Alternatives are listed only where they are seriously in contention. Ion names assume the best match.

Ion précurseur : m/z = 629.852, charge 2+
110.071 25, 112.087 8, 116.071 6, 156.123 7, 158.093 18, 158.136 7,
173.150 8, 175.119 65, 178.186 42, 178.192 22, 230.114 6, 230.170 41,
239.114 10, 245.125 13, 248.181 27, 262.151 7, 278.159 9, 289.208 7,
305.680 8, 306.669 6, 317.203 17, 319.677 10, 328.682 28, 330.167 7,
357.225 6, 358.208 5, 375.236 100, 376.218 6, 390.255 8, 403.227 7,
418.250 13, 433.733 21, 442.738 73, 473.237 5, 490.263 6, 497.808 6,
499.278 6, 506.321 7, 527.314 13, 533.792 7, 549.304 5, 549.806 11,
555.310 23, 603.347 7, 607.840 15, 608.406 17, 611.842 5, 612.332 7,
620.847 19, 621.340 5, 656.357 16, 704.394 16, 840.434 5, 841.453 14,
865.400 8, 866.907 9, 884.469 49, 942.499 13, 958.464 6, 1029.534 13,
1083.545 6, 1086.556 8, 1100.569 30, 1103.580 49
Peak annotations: 110.071 = imm(H) | 112.087 = imm(R-NH3) | 158.093 = y1-NH3 | 175.119 = y1 | 230.170 = whole tag | 239.114 = internal TH | 245.125 = y2-NH3 | 262.151 = y2 | 289.208 = a1 | 317.203 = b1 | 319.677 = b4-H2O 2+ | 328.682 = b4 2+ | 330.167 = internal TLD | 357.225 = y3-H2O | 358.208 = y3-NH3 | 375.236 = y3 | 376.218 = b5-H2O 2+ | 390.255 = a2 | 418.250 = b2 | 433.733 = b6-H2O 2+ | 442.738 = b6 2+ | 473.237 = y4-NH3 | 490.263 = y4 | 499.278 = b7 2+ | 527.314 = a3 | 533.792 = b8-H2O 2+ | 555.310 = b3 | 603.347 = y5 | 620.847 = precursor-H2O 2+ | 621.340 = precursor-NH3 2+ | 656.357 = b4 | 704.394 = y6 | 841.453 = y7 | 884.469 = b6 | 942.499 = y8
Peptide: [TMT6plex]-STHTLDLSR (very strong, 99%)
PTMs: a TMT 6/10/11-plex tag on the N-terminus | Chemical formula: C50[13C]4H92N15[15N]O18 | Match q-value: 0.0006 | Organism: Homo sapiens | Neutral mass: 1257.689 Da

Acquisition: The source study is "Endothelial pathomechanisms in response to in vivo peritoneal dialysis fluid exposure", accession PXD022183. The sample originates from Homo sapiens. The peptides result from digestion with trypsin. Fragment spectra were generated by HCD and measured on Q Exactive.